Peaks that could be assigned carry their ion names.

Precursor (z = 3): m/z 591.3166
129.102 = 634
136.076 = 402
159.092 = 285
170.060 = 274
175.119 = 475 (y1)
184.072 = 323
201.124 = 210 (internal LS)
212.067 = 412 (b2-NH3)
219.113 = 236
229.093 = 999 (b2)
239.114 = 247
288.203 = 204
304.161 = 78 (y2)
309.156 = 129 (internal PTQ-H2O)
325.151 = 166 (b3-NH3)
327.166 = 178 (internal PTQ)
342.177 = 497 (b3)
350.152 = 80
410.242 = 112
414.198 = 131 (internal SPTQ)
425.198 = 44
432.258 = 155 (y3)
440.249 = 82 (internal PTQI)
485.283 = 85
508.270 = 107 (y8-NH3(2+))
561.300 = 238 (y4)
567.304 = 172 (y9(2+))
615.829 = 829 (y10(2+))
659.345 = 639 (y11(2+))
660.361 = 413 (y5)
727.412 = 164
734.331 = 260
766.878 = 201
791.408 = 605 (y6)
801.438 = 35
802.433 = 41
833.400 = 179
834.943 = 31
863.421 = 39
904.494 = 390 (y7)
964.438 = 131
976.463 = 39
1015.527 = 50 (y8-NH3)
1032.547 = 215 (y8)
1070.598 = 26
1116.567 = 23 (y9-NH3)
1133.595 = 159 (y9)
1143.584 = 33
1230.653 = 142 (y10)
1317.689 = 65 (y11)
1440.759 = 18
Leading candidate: NNLLSPTQIMVEKER
Posterior probability: 0.99
Lower-ranked matches: none close
Mods: none
Chemical formula: C75H130N22O25S
Mass error: -1.0 ppm
Explained intensity: 65%
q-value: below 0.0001
Source protein: RCC1 and BTB domain-containing protein 1 (Rcbtb1, Q6NXM2)
Species: Mus musculus
Observed mass: 1770.928 Da
Order not fixed by the main ion series: none
Looks chimeric with: AFMVTDDDIR, 2+, precursor 591.78. Ions: 219.113 is b2, 288.203 is y2, 350.152 is b3, 734.331 is y6, 833.400 is y7, 964.438 is y8

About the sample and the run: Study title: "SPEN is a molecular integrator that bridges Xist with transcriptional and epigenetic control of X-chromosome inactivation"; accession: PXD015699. Taxonomy: Mus musculus. Recorded for this sample: material: nuclear extract; extract: GFP-trap immunoprecipitate. The digest was prepared with trypsin. Instrument used: Q Exactive HF-X. Fragmentation used: HCD.